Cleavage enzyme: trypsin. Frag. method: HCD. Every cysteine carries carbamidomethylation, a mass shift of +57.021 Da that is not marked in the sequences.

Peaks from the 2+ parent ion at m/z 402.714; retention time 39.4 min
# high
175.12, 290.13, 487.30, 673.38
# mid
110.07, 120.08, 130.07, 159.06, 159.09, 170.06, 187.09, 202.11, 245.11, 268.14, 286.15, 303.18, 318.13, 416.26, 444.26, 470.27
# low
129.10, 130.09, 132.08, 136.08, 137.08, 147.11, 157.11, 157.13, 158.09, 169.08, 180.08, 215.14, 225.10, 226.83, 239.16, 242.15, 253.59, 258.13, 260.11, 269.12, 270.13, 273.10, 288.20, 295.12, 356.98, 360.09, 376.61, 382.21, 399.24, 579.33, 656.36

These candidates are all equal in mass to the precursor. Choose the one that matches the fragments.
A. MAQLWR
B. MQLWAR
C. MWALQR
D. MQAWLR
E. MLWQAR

MWALQR, option C. The counts of b and y ions that match are 2 for A, 3 for B, 6 for C, 4 for D and 2 for E.

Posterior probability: 99%
Annotated peaks:
y1-18: 157.11
y1-17: 158.09
imm W: 159.09
y1: 175.12
internal-LQ: 242.15
internal-WA: 258.13
y2-17: 286.15
a2: 290.13
y2: 303.18
b2: 318.13
y3-17: 399.24
y3: 416.26
y4-17: 470.27
y4: 487.30
y5-17: 656.36
y5: 673.38